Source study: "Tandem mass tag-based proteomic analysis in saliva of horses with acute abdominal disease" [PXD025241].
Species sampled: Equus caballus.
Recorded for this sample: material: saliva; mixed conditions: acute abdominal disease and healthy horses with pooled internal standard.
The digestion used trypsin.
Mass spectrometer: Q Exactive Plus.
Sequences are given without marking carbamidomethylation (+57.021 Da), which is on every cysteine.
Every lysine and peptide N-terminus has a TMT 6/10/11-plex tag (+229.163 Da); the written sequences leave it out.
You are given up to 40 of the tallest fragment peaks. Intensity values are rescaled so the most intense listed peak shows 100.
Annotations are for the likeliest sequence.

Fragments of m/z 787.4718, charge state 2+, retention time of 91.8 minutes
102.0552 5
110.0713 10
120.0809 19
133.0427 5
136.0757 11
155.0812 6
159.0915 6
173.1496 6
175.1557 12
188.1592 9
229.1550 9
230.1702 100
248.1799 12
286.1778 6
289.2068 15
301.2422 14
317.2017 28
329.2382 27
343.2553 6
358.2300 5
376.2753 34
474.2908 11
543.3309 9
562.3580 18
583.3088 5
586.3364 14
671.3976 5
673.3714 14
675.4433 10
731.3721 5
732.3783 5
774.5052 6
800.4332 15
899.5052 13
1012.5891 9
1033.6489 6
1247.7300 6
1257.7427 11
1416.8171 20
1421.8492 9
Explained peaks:
m/z 102.0552: imm E
m/z 159.0915: imm W
m/z 230.1702: tag ion
m/z 289.2068: a1
m/z 317.2017: b1
m/z 376.2753: y1
m/z 562.3580: y2
m/z 583.3088: int(PSGLEV)
m/z 671.3976: b5
m/z 675.4433: y3
m/z 774.5052: y4
m/z 800.4332: b6
m/z 899.5052: b7
m/z 1012.5891: b8
m/z 1257.7427: y9
Best match: SPSGLEVIWK, secure
Elemental formula: C68[13C]8H122N14[15N]2O19
Share of listed intensity explained: 52%
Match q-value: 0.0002
Measured neutral mass: 1572.929 Da
Termini: one end was not made by the enzyme